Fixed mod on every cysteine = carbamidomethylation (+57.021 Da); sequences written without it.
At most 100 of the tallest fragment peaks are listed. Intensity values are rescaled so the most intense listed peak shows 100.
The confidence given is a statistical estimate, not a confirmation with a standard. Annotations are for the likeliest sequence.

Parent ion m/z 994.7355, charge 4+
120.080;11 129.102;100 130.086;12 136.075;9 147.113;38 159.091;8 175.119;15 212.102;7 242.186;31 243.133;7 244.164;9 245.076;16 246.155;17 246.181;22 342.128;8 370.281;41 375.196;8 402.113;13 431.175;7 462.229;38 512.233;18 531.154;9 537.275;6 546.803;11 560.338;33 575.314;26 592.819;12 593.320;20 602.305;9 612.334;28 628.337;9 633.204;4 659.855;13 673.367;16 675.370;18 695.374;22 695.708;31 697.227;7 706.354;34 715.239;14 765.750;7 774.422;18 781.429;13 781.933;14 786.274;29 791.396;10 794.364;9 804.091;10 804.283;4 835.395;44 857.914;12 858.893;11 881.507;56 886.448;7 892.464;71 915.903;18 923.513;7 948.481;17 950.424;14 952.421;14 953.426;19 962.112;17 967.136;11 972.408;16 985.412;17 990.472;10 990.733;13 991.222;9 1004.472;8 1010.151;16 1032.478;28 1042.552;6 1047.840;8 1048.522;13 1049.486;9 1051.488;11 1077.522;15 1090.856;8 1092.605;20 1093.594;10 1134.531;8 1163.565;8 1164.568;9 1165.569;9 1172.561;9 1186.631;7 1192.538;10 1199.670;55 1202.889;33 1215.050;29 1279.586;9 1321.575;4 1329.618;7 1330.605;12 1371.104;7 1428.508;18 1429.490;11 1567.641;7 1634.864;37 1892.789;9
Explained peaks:
- 175.119: y1 +R
- 246.155: y2 +A
- 375.196: y3 +E
- 462.229: y4 +S
- 575.314: y5 +L
- 706.354: y6 +M
- 835.395: y7 +E
- 948.481: y8 +L
- 1077.522: y9 +E
- 1192.538: y10 +D
- 1321.575: y11 +E
- 1567.641: y13 +MD
- 1215.050: y21^2
- 1329.618: y23^2 +TK
- 962.112: y25^3 +PE
- 1032.478: y27^3 +PN
- 1202.889: y32^3
- 242.186: b2 +KL
- 370.281: b3 +K
- 881.507: b8
- 1092.605: b10 +PN
- 546.803: b10^2
- 659.855: b12^2 +PE
- 774.422: b14^2 +TK
- 1042.552: b19^2
- 695.374: b19^3
- 967.136: b26^3
- 1010.151: b27^3 +E
- 1047.840: b28^3 +L
- 1090.856: b29^3 +E
- 1134.531: b30^3 +M
- 990.472: precursor-NH3^4
- 512.233: int(PGEID)
- 537.275: int(PARPD)
- 695.708: b19^3 iso1
Top hit: KLKPGEIDPNPETKPARPDPIDMDEDELEMLSEAR
Match confidence: high, 99%
Other contenders: none found
Chemical formula: C169H275N45O61S2
Error: -2.8 ppm
Share of listed intensity explained: 40%
Bonds covered: 19 of 34
From protein: Cell division cycle 5-like protein (CDC5L, Q99459)
Location: 122-156
Protein's organism: Homo sapiens
Observed mass: 3974.913 Da
Order taken from the database: K1-L2, P4-D8, P9-N10, P11-E12, T13-K14, P15-D19, P20-D22, M23-D24

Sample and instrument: Species: Homo sapiens. The peptides result from digestion with trypsin. The fragmentation method was HCD.